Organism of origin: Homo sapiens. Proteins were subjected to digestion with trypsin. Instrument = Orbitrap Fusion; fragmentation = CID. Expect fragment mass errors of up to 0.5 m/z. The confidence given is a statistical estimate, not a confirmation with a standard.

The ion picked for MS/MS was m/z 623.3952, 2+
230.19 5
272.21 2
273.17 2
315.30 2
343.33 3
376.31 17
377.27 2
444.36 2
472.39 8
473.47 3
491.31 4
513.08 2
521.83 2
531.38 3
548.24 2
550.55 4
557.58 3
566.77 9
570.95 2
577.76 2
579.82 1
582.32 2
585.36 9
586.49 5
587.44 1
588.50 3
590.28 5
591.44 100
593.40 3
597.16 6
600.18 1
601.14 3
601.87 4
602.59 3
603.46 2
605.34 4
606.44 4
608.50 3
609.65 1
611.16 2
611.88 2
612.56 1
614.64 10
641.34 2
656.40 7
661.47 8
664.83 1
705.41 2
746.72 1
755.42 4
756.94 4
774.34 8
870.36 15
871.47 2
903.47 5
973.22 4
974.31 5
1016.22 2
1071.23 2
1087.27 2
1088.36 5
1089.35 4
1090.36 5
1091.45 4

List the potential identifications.
[TMT6plex]-LELAVDK[TMT6plex] (99%)

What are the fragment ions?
[(315.30, "a1"), (343.33, "b1"), (376.31, "y1"), (377.27, "y1 iso1"), (472.39, "b2"), (473.47, "b2 iso1"), (491.31, "y2"), (585.36, "b3"), (586.49, "b3 iso1"), (590.28, "y3"), (614.64, "precursor-H2O^2"), (656.40, "b4"), (661.47, "y4"), (755.42, "b5"), (774.34, "y5"), (870.36, "b6"), (871.47, "b6 iso1"), (903.47, "y6")]

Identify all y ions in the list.
y1, y2, y3, y4, y5 and y6.

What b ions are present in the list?
b1, b2, b3, b4, b5 and b6.